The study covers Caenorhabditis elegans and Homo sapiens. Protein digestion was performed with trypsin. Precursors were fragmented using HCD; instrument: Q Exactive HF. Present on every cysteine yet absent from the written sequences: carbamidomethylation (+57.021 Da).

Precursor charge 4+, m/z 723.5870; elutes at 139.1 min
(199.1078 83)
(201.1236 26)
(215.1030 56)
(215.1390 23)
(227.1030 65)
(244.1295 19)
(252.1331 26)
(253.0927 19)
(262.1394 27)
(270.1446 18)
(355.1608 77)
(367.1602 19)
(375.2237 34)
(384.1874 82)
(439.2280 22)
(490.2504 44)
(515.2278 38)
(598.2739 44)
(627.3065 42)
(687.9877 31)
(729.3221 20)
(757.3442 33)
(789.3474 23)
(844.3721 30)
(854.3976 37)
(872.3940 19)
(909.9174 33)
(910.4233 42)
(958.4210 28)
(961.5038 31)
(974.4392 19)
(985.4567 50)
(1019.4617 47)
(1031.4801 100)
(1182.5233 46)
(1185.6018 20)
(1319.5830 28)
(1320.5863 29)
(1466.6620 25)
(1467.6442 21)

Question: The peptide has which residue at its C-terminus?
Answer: Lysine, written K.

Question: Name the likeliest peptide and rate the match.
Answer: {"VDPTANMTPEQLQFHYFNMHDLDK": "99%"}

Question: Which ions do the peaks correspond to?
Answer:
1031.4801 → y16++
199.1078 → PT internal
384.1874 → PTAN internal
355.1608 → PEQ internal
227.1030 → PE internal
215.1030 → b2+
1019.4617 → y8+
1182.5233 → y9+
490.2504 → y4+
627.3065 → y5+
910.4233 → y14-NH3++ isotope
515.2278 → PTANM internal
854.3976 → y13++
375.2237 → y3+
909.9174 → y14-NH3++
687.9877 → y16+++
1320.5863 → y10+ isotope
1319.5830 → y10+
262.1394 → y2+
252.1331 → PTA-H2O internal
1466.6620 → y11+
789.3474 → y12-NH3++
729.3221 → b7+
974.4392 → y15-NH3++
244.1295 → y2-H2O+
872.3940 → y7+
253.0927 → HD internal
270.1446 → PTA internal

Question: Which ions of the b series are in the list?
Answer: b2 and b7.

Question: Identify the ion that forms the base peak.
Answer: The ion y16++ accounts for m/z 1031.4801: the last 16 residues (PEQLQFHYFNMHDLDK), charge 2+.

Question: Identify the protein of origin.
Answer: EF-hand domain-containing protein (CELE_F55A11.1, Q20796, Caenorhabditis elegans), residues 69 to 92.

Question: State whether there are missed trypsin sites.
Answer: No missed cleavages.